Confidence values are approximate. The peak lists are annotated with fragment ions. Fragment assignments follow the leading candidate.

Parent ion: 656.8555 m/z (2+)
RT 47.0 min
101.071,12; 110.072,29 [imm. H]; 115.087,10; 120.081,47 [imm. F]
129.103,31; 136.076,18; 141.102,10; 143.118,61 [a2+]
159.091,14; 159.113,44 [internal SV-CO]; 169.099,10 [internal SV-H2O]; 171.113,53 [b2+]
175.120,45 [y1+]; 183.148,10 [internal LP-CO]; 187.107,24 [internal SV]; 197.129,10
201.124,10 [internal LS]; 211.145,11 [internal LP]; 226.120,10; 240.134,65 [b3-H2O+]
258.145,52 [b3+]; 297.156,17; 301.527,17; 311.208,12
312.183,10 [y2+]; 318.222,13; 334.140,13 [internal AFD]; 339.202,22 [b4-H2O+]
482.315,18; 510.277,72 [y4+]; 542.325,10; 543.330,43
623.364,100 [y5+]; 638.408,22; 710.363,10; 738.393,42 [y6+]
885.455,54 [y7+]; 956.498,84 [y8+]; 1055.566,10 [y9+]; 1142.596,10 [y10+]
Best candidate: GLSVAFDLPTHR
Confidence: 99%
Modified residues: none; Mass error: +2.2 ppm; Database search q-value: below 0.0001; Protein match: methylmalonyl-CoA mutase (scpA, A0ABY6I019); Location: 115-126; Protein's organism: Streptomyces peucetius; Observed mass: 1311.696 Da

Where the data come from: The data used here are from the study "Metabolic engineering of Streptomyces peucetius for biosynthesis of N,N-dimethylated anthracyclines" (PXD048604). This sample is of Streptomyces peucetius subsp. caesius origin. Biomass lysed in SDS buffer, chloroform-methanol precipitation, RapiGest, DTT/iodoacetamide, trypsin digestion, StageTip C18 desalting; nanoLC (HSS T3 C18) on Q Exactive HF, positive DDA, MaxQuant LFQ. The protease used was trypsin. Fragment spectra were generated by HCD and measured on Q Exactive HF.